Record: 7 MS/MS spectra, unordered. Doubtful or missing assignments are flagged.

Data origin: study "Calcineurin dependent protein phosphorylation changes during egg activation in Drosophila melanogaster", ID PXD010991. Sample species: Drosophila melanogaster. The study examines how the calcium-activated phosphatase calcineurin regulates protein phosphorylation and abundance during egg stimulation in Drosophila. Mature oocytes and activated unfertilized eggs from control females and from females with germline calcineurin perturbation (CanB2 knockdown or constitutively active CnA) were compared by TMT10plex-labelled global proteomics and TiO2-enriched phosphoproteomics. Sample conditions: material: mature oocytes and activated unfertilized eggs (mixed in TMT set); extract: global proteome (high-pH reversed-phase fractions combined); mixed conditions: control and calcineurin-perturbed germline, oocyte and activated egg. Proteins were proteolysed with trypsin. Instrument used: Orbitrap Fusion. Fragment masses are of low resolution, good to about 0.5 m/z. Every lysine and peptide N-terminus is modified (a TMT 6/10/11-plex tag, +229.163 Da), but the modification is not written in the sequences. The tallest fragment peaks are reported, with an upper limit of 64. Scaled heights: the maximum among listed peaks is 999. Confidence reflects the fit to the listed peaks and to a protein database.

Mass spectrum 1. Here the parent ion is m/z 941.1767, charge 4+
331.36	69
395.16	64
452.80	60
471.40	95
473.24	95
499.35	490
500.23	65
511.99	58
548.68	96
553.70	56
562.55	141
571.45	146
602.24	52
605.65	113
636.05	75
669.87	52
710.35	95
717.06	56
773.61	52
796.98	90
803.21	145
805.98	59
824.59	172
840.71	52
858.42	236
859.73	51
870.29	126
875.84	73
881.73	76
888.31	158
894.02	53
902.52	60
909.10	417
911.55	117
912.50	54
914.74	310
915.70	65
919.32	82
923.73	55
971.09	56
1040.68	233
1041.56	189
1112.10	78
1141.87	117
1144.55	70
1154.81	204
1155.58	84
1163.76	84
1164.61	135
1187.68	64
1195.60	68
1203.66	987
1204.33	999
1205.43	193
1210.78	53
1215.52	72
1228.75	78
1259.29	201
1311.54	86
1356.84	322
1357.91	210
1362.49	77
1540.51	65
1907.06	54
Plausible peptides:
* TPAPNNSETSQPSS(+79.97)NDSAIEVEAHEEERPSSR - 0.40
* TPAPNNSETSQPSSNDS(+79.97)AIEVEAHEEERPSSR - 0.20
* TPAPNNSETSQPS(+79.97)SNDSAIEVEAHEEERPSSR - 0.15
* TPAPNNSETSQPSSNDSAIEVEAHEEERPS(+79.97)SR - 0.05
* something unlisted - 0.20
The peaks do not settle the modification site.
Measured neutral mass: 3760.678 Da
Ions assigned for the leading candidate:
331.36	69	?
395.16	64	?
452.80	60	?
471.40	95	a3
473.24	95	?
499.35	490	b3
500.23	65	b3 isotope
511.99	58	?
548.68	96	?
553.70	56	?
562.55	141	?
571.45	146	b9++
602.24	52	?
605.65	113	?
636.05	75	?
669.87	52	?
710.35	95	b5
717.06	56	?
773.61	52	?
796.98	90	y21-H2O+++
803.21	145	?
805.98	59	?
824.59	172	b6
840.71	52	?
858.42	236	?
859.73	51	?
870.29	126	y15++
875.84	73	?
881.73	76	?
888.31	158	?
894.02	53	?
902.52	60	?
909.10	417	?
911.55	117	b7
912.50	54	b7 isotope
914.74	310	?
915.70	65	?
919.32	82	?
923.73	55	?
971.09	56	y17++
1040.68	233	b8
1041.56	189	b8 isotope
1112.10	78	?
1141.87	117	b9
1144.55	70	?
1154.81	204	y21-H3PO4++
1155.58	84	?
1163.76	84	?
1164.61	135	?
1187.68	64	?
1195.60	68	?
1203.66	987	y21++
1204.33	999	?
1205.43	193	?
1210.78	53	b10-H2O
1215.52	72	?
1228.75	78	b10
1259.29	201	?
1311.54	86	y23++
1356.84	322	b11
1357.91	210	b11 isotope
1362.49	77	?
1540.51	65	?
1907.06	54	?

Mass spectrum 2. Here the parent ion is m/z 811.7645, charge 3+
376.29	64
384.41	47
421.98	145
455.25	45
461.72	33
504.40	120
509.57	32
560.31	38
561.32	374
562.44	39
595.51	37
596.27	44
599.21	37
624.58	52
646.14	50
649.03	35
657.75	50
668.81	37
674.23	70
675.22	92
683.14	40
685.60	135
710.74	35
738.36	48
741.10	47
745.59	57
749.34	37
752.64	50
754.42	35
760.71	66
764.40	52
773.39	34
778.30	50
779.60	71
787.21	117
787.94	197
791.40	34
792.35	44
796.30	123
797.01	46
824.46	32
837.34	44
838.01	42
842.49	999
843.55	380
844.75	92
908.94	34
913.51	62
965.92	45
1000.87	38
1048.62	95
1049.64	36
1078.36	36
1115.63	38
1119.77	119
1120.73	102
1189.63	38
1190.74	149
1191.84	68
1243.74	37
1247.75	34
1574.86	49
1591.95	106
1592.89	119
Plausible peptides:
* AVDAVS(+79.97)PVAAGADSAPAIGQK - 0.99
PTMs: phosphorylation on S6
Calculated mass: 2432.2718 Da
Explained intensity: 63%
Bonds covered: 13 of 20
Measured neutral mass: 2432.272 Da
Ions assigned:
376.29	64	y1
384.41	47	?
421.98	145	y6++
455.25	45	?
461.72	33	?
504.40	120	y2
509.57	32	?
560.31	38	?
561.32	374	y3
562.44	39	y3 isotope
595.51	37	?
596.27	44	?
599.21	37	?
624.58	52	b11++
646.14	50	?
649.03	35	?
657.75	50	?
668.81	37	?
674.23	70	?
675.22	92	?
683.14	40	?
685.60	135	b5
710.74	35	?
738.36	48	?
741.10	47	?
745.59	57	y5
749.34	37	?
752.64	50	?
754.42	35	b6-H3PO4
760.71	66	?
764.40	52	?
773.39	34	?
778.30	50	?
779.60	71	?
787.21	117	?
787.94	197	?
791.40	34	?
792.35	44	?
796.30	123	b16-H3PO4++ or b15++
797.01	46	?
824.46	32	?
837.34	44	?
838.01	42	?
842.49	999	y6
843.55	380	y6 isotope
844.75	92	?
908.94	34	?
913.51	62	y7
965.92	45	?
1000.87	38	y8
1048.62	95	b8
1049.64	36	b8 isotope
1078.36	36	?
1115.63	38	y9
1119.77	119	b9
1120.73	102	b9 isotope
1189.63	38	?
1190.74	149	b10
1191.84	68	b10 isotope
1243.74	37	y11
1247.75	34	b11
1574.86	49	?
1591.95	106	b15
1592.89	119	b15 isotope

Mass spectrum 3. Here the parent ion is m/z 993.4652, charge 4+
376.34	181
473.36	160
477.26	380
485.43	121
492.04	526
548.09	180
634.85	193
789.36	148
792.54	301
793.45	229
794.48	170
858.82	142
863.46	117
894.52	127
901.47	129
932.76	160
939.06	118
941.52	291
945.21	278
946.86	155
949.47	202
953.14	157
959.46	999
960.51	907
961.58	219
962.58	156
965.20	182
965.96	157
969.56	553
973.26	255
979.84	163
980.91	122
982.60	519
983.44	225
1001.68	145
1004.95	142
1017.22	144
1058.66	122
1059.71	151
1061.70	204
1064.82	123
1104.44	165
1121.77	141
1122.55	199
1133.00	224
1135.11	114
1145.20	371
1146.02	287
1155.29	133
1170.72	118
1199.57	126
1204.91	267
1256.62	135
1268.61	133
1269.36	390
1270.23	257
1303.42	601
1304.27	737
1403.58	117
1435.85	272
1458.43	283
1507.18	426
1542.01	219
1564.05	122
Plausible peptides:
* FHLNIQPGGYNDMFSGLSVTGAS(+79.97)PIVS(+79.97)PFATSNR - 0.55
* FHLNIQPGGYNDMFSGLS(+79.97)VTGASPIVS(+79.97)PFATSNR - 0.10
* FHLNIQPGGYNDMFS(+79.97)GLSVTGASPIVS(+79.97)PFATSNR - 0.10
* FHLNIQPGGYNDMFSGLSVT(+79.97)GASPIVS(+79.97)PFATSNR - 0.10
The peaks do not settle the modification site.
Measured neutral mass: 3969.832 Da
Ions assigned for the leading candidate:
376.34	181	y3
473.36	160	?
477.26	380	y4
485.43	121	?
492.04	526	b6++
548.09	180	?
634.85	193	y11++
789.36	148	?
792.54	301	y7
793.45	229	?
794.48	170	?
858.82	142	?
863.46	117	?
894.52	127	?
901.47	129	?
932.76	160	b14++
939.06	118	?
941.52	291	?
945.21	278	?
946.86	155	?
949.47	202	?
953.14	157	?
959.46	999	y8
960.51	907	?
961.58	219	?
962.58	156	?
965.20	182	?
965.96	157	?
969.56	553	?
973.26	255	?
979.84	163	?
980.91	122	?
982.60	519	b6 or y18++
983.44	225	?
1001.68	145	?
1004.95	142	?
1017.22	144	?
1058.66	122	y9
1059.71	151	?
1061.70	204	b7-H2O
1064.82	123	?
1104.44	165	b18++
1121.77	141	?
1122.55	199	?
1133.00	224	?
1135.11	114	?
1145.20	371	?
1146.02	287	?
1155.29	133	?
1170.72	118	y11-H3PO4
1199.57	126	?
1204.91	267	b20++
1256.62	135	?
1268.61	133	y11
1269.36	390	?
1270.23	257	?
1303.42	601	b23-H3PO4++
1304.27	737	?
1403.58	117	?
1435.85	272	?
1458.43	283	?
1507.18	426	b26++
1542.01	219	?
1564.05	122	?

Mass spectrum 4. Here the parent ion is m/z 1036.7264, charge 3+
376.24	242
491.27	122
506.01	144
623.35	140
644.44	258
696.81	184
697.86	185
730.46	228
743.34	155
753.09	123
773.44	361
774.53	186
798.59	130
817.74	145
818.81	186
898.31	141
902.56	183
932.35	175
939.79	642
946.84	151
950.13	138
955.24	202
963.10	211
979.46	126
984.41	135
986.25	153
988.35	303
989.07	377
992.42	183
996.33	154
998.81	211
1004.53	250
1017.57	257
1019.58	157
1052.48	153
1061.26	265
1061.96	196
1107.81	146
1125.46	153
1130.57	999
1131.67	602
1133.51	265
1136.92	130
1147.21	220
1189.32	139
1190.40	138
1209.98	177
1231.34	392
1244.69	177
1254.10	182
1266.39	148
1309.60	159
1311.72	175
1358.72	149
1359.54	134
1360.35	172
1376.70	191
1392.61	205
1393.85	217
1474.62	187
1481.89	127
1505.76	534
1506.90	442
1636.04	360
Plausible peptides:
* EGDLEEDIDM(+15.99)IENENEEEGS(+79.97)DDGAE - 0.99
PTMs: oxidation on M10 and phosphorylation on S20
Calculated mass: 3107.1649 Da
Explained intensity: 45%
Bonds covered: 11 of 24
Measured neutral mass: 3107.157 Da
Ions assigned:
376.24	242	?
491.27	122	?
506.01	144	?
623.35	140	?
644.44	258	b4
696.81	184	?
697.86	185	?
730.46	228	?
743.34	155	?
753.09	123	?
773.44	361	b5
774.53	186	b5 isotope
798.59	130	?
817.74	145	?
818.81	186	?
898.31	141	?
902.56	183	b6
932.35	175	?
939.79	642	b14++
946.84	151	?
950.13	138	?
955.24	202	?
963.10	211	?
979.46	126	?
984.41	135	?
986.25	153	?
988.35	303	y9
989.07	377	?
992.42	183	?
996.33	154	?
998.81	211	?
1004.53	250	parent-H3PO4+++
1017.57	257	b7
1019.58	157	?
1052.48	153	?
1061.26	265	b16++
1061.96	196	?
1107.81	146	?
1125.46	153	b17++
1130.57	999	b8
1131.67	602	b8 isotope
1133.51	265	y11-H3PO4
1136.92	130	?
1147.21	220	?
1189.32	139	?
1190.40	138	?
1209.98	177	?
1231.34	392	y11
1244.69	177	?
1254.10	182	?
1266.39	148	?
1309.60	159	?
1311.72	175	?
1358.72	149	?
1359.54	134	?
1360.35	172	?
1376.70	191	?
1392.61	205	b10
1393.85	217	?
1474.62	187	y13
1481.89	127	?
1505.76	534	b11
1506.90	442	b11 isotope
1636.04	360	?

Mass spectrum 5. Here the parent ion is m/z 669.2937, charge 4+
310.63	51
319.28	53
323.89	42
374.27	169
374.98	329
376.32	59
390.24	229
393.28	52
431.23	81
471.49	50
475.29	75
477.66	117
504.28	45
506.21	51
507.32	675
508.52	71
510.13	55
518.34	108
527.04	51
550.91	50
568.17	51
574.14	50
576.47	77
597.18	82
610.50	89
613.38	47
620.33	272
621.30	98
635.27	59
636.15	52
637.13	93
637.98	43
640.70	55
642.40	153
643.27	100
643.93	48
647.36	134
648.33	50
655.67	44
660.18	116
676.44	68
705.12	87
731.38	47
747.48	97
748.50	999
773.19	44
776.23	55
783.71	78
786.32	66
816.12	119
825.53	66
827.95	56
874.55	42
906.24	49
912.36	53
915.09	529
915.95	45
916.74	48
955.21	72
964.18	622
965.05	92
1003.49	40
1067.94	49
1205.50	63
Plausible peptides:
* YNLQPYETTDYS(+79.97)NEEQSQR - 0.60
* YNLQPYET(+79.97)TDYSNEEQSQR - 0.20
* YNLQPYETT(+79.97)DYSNEEQSQR - 0.10
The peaks do not settle the modification site.
Measured neutral mass: 2673.146 Da
Ions assigned for the leading candidate:
310.63	51	?
319.28	53	?
323.89	42	?
374.27	169	?
374.98	329	b4++
376.32	59	?
390.24	229	y3
393.28	52	b1
431.23	81	?
471.49	50	?
475.29	75	?
477.66	117	?
504.28	45	?
506.21	51	?
507.32	675	b2
508.52	71	b2 isotope
510.13	55	?
518.34	108	y4
527.04	51	?
550.91	50	?
568.17	51	?
574.14	50	?
576.47	77	?
597.18	82	?
610.50	89	?
613.38	47	?
620.33	272	b3
621.30	98	b3 isotope
635.27	59	?
636.15	52	?
637.13	93	?
637.98	43	?
640.70	55	?
642.40	153	?
643.27	100	?
643.93	48	?
647.36	134	y5
648.33	50	y5 isotope
655.67	44	?
660.18	116	?
676.44	68	?
705.12	87	?
731.38	47	?
747.48	97	?
748.50	999	b4
773.19	44	?
776.23	55	?
783.71	78	?
786.32	66	?
816.12	119	?
825.53	66	?
827.95	56	?
874.55	42	?
906.24	49	?
912.36	53	?
915.09	529	y15-H3PO4++ or y14++
915.95	45	?
916.74	48	?
955.21	72	?
964.18	622	y15++
965.05	92	?
1003.49	40	?
1067.94	49	?
1205.50	63	?

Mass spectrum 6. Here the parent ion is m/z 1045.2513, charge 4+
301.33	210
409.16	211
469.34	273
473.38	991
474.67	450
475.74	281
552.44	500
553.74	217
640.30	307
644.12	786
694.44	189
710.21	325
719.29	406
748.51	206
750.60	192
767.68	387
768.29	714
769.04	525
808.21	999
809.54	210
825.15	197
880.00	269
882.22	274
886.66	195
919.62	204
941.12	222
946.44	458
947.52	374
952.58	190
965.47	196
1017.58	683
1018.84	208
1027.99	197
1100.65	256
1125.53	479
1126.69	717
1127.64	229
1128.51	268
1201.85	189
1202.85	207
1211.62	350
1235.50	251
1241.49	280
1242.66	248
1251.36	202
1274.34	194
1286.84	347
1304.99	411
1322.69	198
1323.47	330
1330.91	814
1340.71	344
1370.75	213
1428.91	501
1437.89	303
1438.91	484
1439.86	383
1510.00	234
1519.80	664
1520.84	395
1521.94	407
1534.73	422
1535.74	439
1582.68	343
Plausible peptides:
* APAT(+79.97)PQAATSVTNPAAGDGISVQNDPPVDSSGSPAS(+79.97)PK - 0.95
PTMs: phosphorylation on T4 and phosphorylation on S36
Calculated mass: 4176.9659 Da
Explained intensity: 42%
Bonds covered: 14 of 37
Measured neutral mass: 4176.976 Da
Ions assigned:
301.33	210	b1
409.16	211	?
469.34	273	b3
473.38	991	y2
474.67	450	?
475.74	281	?
552.44	500	b4-H3PO4
553.74	217	?
640.30	307	y3
644.12	786	?
694.44	189	y4-NH3
710.21	325	?
719.29	406	?
748.51	206	?
750.60	192	?
767.68	387	?
768.29	714	?
769.04	525	?
808.21	999	y5
809.54	210	?
825.15	197	?
880.00	269	b16++
882.22	274	?
886.66	195	?
919.62	204	b8-H3PO4
941.12	222	?
946.44	458	b7
947.52	374	?
952.58	190	y7
965.47	196	?
1017.58	683	b8
1018.84	208	?
1027.99	197	?
1100.65	256	b9-H2O
1125.53	479	?
1126.69	717	y9
1127.64	229	y9 isotope
1128.51	268	?
1201.85	189	y22-H2O++
1202.85	207	?
1211.62	350	?
1235.50	251	?
1241.49	280	y10
1242.66	248	?
1251.36	202	?
1274.34	194	?
1286.84	347	?
1304.99	411	?
1322.69	198	?
1323.47	330	?
1330.91	814	?
1340.71	344	y11
1370.75	213	b27-H3PO4++
1428.91	501	?
1437.89	303	y27++ or y12
1438.91	484	?
1439.86	383	?
1510.00	234	?
1519.80	664	b13
1520.84	395	b13 isotope
1521.94	407	?
1534.73	422	y13
1535.74	439	y13 isotope
1582.68	343	?

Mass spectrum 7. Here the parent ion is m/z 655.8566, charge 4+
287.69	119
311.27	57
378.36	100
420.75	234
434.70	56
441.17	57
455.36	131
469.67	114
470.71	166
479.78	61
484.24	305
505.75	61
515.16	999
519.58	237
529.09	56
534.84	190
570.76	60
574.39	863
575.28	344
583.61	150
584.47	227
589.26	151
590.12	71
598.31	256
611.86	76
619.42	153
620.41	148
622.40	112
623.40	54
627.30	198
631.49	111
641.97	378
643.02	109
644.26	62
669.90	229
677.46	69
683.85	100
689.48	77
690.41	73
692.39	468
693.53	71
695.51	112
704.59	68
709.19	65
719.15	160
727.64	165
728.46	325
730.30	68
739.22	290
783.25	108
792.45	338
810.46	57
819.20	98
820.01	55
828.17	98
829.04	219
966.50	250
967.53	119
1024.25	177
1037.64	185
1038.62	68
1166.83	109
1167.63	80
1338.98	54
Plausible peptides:
* VLFS(+79.97)PLAEATSS(+79.97)PKPTK - 0.95
PTMs: phosphorylation on S4 and phosphorylation on S12
Calculated mass: 2619.3935 Da
Explained intensity: 54%
Bonds covered: 10 of 16
Measured neutral mass: 2619.397 Da
Ions assigned:
287.69	119	y3++
311.27	57	?
378.36	100	?
420.75	234	?
434.70	56	?
441.17	57	?
455.36	131	?
469.67	114	?
470.71	166	?
479.78	61	?
484.24	305	?
505.75	61	?
515.16	999	y5++
519.58	237	?
529.09	56	?
534.84	190	b8-H3PO4++
570.76	60	?
574.39	863	y3
575.28	344	y3 isotope
583.61	150	b8++
584.47	227	?
589.26	151	b3
590.12	71	b3 isotope
598.31	256	y6++
611.86	76	?
619.42	153	b9++
620.41	148	?
622.40	112	y13+++
623.40	54	?
627.30	198	?
631.49	111	parent-H3PO4++++
641.97	378	y7++
643.02	109	?
644.26	62	?
669.90	229	b10++
677.46	69	?
683.85	100	?
689.48	77	?
690.41	73	?
692.39	468	y8++
693.53	71	?
695.51	112	?
704.59	68	b11-H2O++
709.19	65	?
719.15	160	?
727.64	165	?
728.46	325	?
730.30	68	?
739.22	290	?
783.25	108	?
792.45	338	y10++
810.46	57	?
819.20	98	?
820.01	55	?
828.17	98	y11++
829.04	219	?
966.50	250	b6
967.53	119	b6 isotope
1024.25	177	b14++
1037.64	185	b7
1038.62	68	b7 isotope
1166.83	109	?
1167.63	80	?
1338.98	54	?